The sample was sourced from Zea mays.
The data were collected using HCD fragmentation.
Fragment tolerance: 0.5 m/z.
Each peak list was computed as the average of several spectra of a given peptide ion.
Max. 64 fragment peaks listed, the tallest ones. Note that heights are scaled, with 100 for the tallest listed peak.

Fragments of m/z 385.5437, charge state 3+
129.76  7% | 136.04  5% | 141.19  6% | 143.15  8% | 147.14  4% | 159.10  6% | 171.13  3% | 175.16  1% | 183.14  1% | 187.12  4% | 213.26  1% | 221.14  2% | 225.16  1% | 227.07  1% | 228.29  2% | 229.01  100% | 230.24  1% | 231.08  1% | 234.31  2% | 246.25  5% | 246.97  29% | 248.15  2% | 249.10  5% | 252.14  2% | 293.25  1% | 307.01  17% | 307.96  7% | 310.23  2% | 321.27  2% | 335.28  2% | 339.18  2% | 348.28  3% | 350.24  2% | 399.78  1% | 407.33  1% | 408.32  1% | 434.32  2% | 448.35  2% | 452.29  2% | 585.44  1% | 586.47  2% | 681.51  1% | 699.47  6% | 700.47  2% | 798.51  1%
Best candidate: GEVAVGGHSITK
Confidence in the match: very likely
Alternatives: none in contention
Modified residues: none | Formula: C49H83N15O17 | Matched intensity: 48%
Explained peaks:
129.76  7% <unknown> | 136.04  5% <unknown> | 141.19  6% <unknown> | 143.15  8% <unknown> | 147.14  4% <y1> | 159.10  6% <a2> | 171.13  3% <unknown> | 175.16  1% <unknown> | 183.14  1% <unknown> | 187.12  4% <b2> | 213.26  1% <unknown> | 221.14  2% <unknown> | 225.16  1% <unknown> | 227.07  1% <unknown> | 228.29  2% <unknown> | 229.01  100% <b5^2> | 230.24  1% <unknown> | 231.08  1% <unknown> | 234.31  2% <unknown> | 246.25  5% <unknown> | 246.97  29% <unknown> | 248.15  2% <unknown> | 249.10  5% <unknown> | 252.14  2% <unknown> | 293.25  1% <unknown> | 307.01  17% <unknown> | 307.96  7% <unknown> | 310.23  2% <unknown> | 321.27  2% <unknown> | 335.28  2% <unknown> | 339.18  2% <b4-H2O> | 348.28  3% <unknown> | 350.24  2% <unknown> | 399.78  1% <unknown> | 407.33  1% <unknown> | 408.32  1% <unknown> | 434.32  2% <unknown> | 448.35  2% <unknown> | 452.29  2% <unknown> | 585.44  1% <unknown> | 586.47  2% <unknown> | 681.51  1% <unknown> | 699.47  6% <y7> | 700.47  2% <y7+i> | 798.51  1% <y8>